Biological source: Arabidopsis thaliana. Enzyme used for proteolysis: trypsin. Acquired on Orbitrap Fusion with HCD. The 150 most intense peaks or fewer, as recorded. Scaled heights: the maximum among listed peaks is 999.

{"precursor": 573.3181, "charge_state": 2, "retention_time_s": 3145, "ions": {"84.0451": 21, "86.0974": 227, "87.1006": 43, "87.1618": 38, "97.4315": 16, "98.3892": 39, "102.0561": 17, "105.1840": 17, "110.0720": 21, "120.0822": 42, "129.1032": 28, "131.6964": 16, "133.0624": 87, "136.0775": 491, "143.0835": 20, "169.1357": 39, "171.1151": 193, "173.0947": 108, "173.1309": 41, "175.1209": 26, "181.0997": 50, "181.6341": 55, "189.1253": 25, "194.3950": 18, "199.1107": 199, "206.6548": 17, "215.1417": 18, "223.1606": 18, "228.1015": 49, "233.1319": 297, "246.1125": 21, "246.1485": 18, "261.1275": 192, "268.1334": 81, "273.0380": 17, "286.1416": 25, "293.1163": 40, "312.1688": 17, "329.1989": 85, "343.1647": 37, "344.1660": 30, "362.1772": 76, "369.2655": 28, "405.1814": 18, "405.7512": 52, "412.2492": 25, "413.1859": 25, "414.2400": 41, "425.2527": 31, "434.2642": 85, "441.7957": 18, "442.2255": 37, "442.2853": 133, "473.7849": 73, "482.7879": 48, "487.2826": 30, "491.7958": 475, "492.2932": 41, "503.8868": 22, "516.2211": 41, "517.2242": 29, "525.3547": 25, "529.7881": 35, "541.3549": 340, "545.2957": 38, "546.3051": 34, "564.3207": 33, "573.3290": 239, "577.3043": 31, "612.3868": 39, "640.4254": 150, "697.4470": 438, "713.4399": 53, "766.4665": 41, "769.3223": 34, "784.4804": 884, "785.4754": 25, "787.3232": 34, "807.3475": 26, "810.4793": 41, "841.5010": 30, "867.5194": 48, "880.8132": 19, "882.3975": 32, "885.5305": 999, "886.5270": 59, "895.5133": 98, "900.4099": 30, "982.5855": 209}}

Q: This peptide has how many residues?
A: It contains 11 residues.

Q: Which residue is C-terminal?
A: That is glycine (G).

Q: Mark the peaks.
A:
173.0947 → y2
329.1989 → y3
442.2853 → y4
541.3549 → y5
640.4254 → y6
697.4470 → y7
784.4804 → y8
885.5305 → y9
982.5855 → y10
491.7958 → y10²⁺
261.1275 → b2
362.1772 → b3
487.2826 → b9²⁺
312.1688 → y3-NH3
766.4665 → y8-H2O
867.5194 → y9-H2O
434.2642 → y9-H2O²⁺
482.7879 → y10-H2O²⁺
233.1319 → a2
564.3207 → prec-H2O²⁺
573.3290 → prec²⁺
171.1151 → internal PT-CO
181.0997 → internal PT-H2O
199.1107 → internal PT
228.1015 → internal TSG-H2O
246.1125 → internal TSG
343.1647 → internal PTSG
369.2655 → internal VLR
86.0974 → imm(L/I)
136.0775 → imm(Y)
87.1006 → imm(L/I) isotope
492.2932 → y10²⁺ isotope
886.5270 → y9 isotope

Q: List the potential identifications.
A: YPTSGVVLRPG
Assignment confidence: 0.99